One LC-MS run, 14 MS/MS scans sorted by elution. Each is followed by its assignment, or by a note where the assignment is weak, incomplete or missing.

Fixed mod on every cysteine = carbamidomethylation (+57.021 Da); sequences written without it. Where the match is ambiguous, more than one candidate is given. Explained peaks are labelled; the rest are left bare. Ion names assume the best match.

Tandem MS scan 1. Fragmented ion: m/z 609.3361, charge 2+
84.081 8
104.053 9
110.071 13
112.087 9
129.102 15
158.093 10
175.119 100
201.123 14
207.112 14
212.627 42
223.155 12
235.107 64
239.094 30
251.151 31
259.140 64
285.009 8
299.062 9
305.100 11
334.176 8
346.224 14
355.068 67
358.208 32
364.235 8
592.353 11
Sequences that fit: none found
Measured neutral mass: 1216.658 Da

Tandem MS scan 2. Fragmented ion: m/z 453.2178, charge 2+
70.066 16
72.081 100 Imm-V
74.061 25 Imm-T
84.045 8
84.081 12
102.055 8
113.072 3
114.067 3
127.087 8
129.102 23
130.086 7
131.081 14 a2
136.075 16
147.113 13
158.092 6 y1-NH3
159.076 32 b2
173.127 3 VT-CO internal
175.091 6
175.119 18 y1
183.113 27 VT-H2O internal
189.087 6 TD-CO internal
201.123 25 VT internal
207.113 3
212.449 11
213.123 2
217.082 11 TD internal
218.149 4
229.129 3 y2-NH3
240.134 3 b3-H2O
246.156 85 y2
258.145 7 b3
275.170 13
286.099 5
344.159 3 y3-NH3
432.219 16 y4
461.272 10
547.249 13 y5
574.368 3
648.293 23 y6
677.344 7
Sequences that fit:
1. ASVTDADAR: 0.85
2. another sequence or form: 0.15
Formula: C35H60N12O16
Calculated mass: 904.4250 Da
Bonds covered: 6 of 8
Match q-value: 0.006
Measured neutral mass: 904.421 Da
Residues the ladder does not order: A1-S2, A6-D7

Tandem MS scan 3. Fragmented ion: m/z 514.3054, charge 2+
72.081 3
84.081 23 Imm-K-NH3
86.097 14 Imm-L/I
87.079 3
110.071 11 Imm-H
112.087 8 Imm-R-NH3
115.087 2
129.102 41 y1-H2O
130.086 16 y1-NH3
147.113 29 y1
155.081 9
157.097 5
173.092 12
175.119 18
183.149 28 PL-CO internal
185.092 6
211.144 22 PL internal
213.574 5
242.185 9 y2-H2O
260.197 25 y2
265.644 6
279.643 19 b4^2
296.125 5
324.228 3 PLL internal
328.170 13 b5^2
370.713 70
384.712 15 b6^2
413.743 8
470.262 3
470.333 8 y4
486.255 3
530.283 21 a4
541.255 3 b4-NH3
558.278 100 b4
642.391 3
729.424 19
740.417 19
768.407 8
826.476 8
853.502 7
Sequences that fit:
1. RYTHPLLK: 0.75
2. another sequence or form: 0.25
Measured neutral mass: 1026.596 Da

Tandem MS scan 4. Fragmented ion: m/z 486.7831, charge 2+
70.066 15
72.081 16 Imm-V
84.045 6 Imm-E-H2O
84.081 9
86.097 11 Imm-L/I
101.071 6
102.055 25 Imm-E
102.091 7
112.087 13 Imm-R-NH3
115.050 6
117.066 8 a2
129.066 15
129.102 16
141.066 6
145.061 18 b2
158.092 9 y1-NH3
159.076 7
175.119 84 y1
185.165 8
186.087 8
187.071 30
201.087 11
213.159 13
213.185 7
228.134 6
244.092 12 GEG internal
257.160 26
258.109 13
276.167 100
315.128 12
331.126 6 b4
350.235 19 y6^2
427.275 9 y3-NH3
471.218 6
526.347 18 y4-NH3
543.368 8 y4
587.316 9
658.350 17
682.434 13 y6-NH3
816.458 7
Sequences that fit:
1. SGEGVVIRR: 0.85
2. another sequence or form: 0.15
Formula: C40H73N15O13
Calculated mass: 971.5512 Da
Bonds covered: 5 of 8
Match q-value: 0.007
Measured neutral mass: 971.552 Da
Residues the ladder does not order: S1-G2, V6-R8

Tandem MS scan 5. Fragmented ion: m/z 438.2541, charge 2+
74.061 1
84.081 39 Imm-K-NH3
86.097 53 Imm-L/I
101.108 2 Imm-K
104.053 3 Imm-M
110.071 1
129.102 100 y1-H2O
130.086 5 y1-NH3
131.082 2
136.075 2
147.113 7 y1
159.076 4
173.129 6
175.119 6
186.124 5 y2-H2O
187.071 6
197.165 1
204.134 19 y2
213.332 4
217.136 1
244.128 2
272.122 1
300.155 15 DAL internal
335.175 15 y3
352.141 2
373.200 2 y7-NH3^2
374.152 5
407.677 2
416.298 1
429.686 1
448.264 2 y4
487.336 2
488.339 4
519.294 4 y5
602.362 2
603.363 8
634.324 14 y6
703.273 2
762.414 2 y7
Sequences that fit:
1. LKDALMGK: 0.99
Formula: C38H70N10O11S
Calculated mass: 874.4946 Da
Bonds covered: 7 of 7
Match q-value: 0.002
Measured neutral mass: 874.494 Da
Residues the ladder does not order: none

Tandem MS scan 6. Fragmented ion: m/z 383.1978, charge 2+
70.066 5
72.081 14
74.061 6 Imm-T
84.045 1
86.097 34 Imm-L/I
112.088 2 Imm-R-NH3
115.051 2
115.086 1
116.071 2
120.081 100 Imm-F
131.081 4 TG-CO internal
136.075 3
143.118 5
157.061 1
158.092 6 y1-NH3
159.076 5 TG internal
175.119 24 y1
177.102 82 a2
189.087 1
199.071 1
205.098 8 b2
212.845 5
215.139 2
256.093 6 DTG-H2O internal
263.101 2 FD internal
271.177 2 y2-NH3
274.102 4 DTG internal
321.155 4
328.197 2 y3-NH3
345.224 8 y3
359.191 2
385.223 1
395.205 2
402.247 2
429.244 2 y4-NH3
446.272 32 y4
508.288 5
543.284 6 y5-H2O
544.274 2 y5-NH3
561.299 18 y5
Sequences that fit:
1. GFDTGIR: 0.80
2. another sequence or form: 0.20
Measured neutral mass: 764.381 Da

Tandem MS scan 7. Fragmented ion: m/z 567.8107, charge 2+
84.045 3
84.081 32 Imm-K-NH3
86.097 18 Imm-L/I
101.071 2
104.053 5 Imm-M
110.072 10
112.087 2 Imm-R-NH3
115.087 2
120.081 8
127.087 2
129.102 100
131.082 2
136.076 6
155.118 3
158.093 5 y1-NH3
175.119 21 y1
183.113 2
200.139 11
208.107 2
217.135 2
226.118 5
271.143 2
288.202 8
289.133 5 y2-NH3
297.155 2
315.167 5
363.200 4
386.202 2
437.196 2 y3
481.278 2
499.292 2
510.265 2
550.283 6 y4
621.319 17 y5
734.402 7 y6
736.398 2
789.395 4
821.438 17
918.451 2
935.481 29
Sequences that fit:
1. SKNALALMMR: 0.80
2. KSNALALMMR: 0.05
The order of two neighbouring residues is in doubt.
Measured neutral mass: 1133.607 Da

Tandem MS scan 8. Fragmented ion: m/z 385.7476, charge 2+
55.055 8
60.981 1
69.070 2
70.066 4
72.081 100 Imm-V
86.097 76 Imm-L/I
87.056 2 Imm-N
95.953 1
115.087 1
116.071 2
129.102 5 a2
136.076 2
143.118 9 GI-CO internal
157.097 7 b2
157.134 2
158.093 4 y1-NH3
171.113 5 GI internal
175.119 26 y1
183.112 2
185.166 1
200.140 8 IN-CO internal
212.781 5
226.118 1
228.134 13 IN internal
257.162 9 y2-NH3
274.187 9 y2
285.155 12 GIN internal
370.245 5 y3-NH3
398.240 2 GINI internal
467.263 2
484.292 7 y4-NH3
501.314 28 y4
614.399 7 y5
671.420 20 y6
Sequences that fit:
1. VGINIVR: 0.90
Formula: C34H63N11O9
Calculated mass: 769.4810 Da
Bonds covered: 5 of 6
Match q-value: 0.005
Measured neutral mass: 769.481 Da
Residues the ladder does not order: N4-I5

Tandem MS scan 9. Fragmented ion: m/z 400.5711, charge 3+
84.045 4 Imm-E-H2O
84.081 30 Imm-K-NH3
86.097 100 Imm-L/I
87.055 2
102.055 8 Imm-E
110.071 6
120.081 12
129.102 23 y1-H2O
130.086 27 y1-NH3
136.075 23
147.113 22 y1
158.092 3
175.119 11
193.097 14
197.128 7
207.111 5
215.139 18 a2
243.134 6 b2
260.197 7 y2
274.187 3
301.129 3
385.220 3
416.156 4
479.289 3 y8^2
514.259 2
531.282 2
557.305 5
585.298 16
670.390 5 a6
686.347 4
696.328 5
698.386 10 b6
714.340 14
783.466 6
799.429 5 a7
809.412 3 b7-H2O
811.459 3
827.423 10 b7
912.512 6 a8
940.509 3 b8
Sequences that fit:
1. LEIERGELLK: 0.85
2. another sequence or form: 0.15
Formula: C53H94N14O17
Calculated mass: 1198.6921 Da
Bonds covered: 5 of 9
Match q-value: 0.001
Measured neutral mass: 1198.691 Da
Residues the ladder does not order: L1-E2, I3-G6

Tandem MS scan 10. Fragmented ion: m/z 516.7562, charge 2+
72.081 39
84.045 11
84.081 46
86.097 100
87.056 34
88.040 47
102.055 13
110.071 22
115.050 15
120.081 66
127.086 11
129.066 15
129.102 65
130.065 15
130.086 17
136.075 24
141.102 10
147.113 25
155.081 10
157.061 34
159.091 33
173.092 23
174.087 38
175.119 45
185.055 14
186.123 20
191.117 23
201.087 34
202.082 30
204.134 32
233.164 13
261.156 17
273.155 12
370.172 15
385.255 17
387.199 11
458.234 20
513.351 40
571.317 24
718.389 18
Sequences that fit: no confident match
Measured neutral mass: 1031.498 Da

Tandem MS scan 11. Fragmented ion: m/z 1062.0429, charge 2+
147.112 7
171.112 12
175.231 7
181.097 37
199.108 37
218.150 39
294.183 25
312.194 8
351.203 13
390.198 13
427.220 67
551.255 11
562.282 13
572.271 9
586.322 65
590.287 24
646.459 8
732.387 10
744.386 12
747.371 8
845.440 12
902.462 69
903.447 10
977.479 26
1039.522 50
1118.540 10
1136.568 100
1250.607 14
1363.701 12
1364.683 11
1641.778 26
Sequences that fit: not identified
Measured neutral mass: 2122.071 Da

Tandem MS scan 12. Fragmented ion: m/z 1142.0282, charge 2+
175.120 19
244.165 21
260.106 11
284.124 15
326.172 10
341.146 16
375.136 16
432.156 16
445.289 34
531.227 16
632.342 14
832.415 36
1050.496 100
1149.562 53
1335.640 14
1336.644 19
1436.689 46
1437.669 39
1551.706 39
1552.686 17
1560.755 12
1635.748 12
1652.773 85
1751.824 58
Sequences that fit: no reliable match
Measured neutral mass: 2282.042 Da

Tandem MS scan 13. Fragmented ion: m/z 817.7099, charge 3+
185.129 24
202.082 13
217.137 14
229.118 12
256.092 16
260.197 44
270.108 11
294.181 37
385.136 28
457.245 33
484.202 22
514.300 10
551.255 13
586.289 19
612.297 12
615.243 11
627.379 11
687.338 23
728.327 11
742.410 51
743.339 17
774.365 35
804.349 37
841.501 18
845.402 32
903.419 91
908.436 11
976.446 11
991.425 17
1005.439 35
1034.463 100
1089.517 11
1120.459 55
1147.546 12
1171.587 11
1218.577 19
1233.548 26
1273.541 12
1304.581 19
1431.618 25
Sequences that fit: unidentified
Measured neutral mass: 2450.108 Da

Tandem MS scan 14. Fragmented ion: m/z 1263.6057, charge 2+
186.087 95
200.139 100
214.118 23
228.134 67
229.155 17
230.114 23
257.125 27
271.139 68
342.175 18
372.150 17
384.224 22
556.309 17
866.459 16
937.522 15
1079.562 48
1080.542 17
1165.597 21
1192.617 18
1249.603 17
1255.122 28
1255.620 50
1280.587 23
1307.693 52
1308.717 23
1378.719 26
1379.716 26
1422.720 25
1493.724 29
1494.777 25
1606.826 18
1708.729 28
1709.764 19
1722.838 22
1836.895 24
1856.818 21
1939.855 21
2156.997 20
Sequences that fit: no confident match
Measured neutral mass: 2525.197 Da

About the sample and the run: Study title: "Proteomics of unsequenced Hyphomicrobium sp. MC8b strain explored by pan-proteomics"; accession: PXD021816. Species of origin: Hyphomicrobium sp. MC8b. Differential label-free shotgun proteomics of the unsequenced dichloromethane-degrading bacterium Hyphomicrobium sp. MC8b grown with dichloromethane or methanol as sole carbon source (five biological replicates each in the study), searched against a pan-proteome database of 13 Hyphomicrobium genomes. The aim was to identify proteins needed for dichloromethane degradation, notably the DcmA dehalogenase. Sample conditions: strain: MC8b; material: cells; medium: mineral minimal medium; time: exponential phase; genome: PRJEB40967. Protein digestion was performed with trypsin. Acquisition instrument: Q Exactive HF.